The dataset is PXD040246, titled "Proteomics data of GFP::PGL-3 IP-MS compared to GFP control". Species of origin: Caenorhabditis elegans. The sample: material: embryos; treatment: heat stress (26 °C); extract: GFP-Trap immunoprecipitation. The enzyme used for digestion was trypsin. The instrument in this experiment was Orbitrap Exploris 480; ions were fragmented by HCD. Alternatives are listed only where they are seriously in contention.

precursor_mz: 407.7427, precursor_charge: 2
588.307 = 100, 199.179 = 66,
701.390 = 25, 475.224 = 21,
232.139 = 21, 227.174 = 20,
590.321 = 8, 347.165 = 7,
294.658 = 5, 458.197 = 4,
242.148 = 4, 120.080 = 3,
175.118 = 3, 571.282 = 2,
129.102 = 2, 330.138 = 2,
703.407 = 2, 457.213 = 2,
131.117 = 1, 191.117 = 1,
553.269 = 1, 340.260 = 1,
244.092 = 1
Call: IILQDGR (prob. 99%)
Mods: none | Molecular formula: C35H63N11O11 | Monoisotopic mass: 813.4709 Da | Backbone bonds with an ion: 6 of 6 | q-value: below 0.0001 | Stretches of unproven order: none
Identified fragments:
  175.12 y1
  199.18 a2
  227.17 b2
  232.14 y2
  242.15 internal LQ
  244.09 internal QD
  294.66 y5++
  330.14 y3-NH3
  340.26 b3
  347.17 y3
  457.21 y4-H2O
  458.20 y4-NH3
  475.22 y4
  571.28 y5-NH3
  588.31 y5
  701.39 y6